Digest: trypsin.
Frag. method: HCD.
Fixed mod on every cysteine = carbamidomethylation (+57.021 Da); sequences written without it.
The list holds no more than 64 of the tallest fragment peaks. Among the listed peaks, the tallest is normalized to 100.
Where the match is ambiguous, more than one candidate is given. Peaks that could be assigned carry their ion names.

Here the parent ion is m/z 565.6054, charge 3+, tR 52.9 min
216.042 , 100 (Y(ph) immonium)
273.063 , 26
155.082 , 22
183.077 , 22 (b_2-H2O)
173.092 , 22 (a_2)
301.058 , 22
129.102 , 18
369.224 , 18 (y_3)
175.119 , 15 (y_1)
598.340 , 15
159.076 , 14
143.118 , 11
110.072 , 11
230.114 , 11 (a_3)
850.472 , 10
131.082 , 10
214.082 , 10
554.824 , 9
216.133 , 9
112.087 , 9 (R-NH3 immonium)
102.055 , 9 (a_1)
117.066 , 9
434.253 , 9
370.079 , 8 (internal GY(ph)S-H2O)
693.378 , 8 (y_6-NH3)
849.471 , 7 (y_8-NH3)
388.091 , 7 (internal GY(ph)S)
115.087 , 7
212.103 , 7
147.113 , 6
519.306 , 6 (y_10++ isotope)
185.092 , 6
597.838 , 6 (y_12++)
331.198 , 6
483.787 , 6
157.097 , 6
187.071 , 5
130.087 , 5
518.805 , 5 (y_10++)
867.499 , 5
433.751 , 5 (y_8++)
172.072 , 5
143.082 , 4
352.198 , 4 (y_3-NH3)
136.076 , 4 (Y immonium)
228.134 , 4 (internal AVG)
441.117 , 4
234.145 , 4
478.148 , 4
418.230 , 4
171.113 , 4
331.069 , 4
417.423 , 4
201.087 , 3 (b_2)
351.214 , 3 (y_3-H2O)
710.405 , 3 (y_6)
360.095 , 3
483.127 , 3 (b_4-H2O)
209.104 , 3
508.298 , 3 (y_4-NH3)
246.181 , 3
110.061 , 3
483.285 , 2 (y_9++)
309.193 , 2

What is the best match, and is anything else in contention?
{"EAGY(ph)SAAVGVGQRPPR": "99%"}

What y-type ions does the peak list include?
y1, y3, y6, y8, y9, y10 and y12.